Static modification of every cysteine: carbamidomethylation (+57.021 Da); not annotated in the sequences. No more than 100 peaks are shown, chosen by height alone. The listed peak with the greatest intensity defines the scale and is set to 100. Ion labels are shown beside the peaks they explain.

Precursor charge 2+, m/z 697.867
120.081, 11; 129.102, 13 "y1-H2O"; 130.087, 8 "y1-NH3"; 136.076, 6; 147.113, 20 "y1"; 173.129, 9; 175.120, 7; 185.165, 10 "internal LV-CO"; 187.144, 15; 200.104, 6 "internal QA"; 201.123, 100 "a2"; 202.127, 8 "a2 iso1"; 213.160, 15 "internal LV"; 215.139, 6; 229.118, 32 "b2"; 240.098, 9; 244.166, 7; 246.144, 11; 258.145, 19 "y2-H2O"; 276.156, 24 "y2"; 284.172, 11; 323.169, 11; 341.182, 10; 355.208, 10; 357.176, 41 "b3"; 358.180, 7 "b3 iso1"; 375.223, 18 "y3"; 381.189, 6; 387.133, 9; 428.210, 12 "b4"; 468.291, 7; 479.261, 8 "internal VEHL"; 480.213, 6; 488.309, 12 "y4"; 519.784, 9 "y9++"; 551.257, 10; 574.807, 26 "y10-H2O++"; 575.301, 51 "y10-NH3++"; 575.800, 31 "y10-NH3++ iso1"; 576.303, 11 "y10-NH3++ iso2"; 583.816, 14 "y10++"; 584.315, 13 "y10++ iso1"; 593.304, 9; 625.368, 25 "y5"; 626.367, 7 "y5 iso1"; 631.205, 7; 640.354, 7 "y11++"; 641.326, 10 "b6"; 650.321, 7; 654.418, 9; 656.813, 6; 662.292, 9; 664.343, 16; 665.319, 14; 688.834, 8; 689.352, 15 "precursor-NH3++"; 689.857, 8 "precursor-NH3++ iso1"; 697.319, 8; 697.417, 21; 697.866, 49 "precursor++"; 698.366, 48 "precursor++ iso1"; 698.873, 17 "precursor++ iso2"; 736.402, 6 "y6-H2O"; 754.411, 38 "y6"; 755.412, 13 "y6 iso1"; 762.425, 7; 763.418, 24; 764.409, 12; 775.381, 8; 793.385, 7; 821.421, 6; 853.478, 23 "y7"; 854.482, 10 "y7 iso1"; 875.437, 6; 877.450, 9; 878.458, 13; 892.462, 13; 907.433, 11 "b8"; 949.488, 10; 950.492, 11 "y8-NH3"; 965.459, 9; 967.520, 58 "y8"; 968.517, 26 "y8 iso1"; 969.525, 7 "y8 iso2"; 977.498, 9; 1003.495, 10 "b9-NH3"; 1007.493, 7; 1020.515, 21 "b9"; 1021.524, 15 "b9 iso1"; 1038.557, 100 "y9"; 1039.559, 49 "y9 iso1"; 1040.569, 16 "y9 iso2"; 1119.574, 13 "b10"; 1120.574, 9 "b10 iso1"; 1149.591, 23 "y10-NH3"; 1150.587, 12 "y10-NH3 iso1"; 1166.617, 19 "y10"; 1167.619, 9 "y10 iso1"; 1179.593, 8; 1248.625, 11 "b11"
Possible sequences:
1. DLQANVEHLVQ(deam)K, probability 99%
Formula: C60H99N17O21; Bonds covered: 11 of 11; Protein: ATP-dependent 6-phosphofructokinase, muscle type (PFKM, P08237); Protein's organism: Homo sapiens; Order not fixed by the main ion series: none

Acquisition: Origin (species): Homo sapiens. Recorded for this sample: run type: fraction series; strain: HEK293; material: cells; fraction: 12. Digested with trypsin. Fragmentation technique: HCD.